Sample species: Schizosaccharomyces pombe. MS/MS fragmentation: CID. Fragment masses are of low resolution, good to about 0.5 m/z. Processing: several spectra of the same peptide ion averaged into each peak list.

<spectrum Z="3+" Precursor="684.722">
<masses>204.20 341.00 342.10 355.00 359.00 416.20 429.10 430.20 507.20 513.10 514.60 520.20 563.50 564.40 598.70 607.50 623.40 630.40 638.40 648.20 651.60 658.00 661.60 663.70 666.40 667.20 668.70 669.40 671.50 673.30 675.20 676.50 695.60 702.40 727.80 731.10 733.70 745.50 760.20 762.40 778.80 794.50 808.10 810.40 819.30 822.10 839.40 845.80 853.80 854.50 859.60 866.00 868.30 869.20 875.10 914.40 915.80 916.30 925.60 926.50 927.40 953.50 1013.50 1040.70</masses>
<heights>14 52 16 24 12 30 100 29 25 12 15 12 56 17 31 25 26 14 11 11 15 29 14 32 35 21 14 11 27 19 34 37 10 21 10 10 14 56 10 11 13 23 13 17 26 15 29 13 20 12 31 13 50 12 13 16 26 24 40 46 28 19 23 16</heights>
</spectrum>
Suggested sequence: IFDRPDAVVLSYIFVLGK
Match confidence: 0.99
Elemental formula: C99H154N22O25
Matched intensity: 36%
Bond coverage: 10 of 17
Peak annotations: y2 204.20; y4 416.20; y5 563.50; y6 676.50; y7 839.40; y8 926.50; y9++ 520.20; b8 914.40; b9 1013.50; b9++ 507.20; b11++ 607.50; b13++ 745.50; b14++ 819.30; b15++ 868.30; b17++ 953.50; b15-H2O++ 859.60; y5 M+1 564.40; y8 M+1 927.40